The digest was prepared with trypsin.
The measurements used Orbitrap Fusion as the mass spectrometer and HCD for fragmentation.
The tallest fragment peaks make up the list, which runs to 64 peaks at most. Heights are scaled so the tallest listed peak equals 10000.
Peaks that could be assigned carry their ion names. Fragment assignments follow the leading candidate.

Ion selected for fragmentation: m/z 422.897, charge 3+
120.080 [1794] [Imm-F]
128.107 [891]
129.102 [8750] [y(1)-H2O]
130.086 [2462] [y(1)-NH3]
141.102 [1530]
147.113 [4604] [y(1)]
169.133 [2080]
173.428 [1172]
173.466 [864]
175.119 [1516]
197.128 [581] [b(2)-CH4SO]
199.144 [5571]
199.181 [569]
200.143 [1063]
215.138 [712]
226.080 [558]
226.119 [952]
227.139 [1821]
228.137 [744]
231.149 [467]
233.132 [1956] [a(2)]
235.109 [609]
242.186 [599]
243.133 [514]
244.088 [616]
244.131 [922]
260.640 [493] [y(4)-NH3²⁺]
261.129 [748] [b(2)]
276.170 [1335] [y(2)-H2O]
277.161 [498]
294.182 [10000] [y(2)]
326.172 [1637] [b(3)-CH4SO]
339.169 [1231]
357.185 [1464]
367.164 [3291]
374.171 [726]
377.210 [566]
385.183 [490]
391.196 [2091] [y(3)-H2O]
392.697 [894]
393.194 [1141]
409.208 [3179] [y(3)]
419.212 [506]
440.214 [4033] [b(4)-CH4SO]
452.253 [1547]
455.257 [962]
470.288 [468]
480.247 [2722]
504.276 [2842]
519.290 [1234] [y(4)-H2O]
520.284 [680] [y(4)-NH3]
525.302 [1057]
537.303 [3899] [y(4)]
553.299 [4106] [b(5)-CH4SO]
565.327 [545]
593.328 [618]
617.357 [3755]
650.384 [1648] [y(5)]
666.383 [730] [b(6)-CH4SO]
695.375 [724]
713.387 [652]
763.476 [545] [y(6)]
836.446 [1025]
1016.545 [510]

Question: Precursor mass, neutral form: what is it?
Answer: 1265.669 Da, which is the difference m/z − 1.00728 multiplied by 3.

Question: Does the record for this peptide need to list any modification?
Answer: Yes. To report: oxidation on M1.

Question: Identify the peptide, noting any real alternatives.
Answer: M(ox)LENLIKDFK, probability 99%

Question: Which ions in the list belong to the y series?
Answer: y1, y2, y3, y4, y5 and y6.

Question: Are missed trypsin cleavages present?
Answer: Count: 1. Location: after K7.

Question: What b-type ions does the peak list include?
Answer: b2.

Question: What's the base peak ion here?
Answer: m/z 294.182 corresponds to y(2), i.e. the last 2 residues (FK), charge 1+.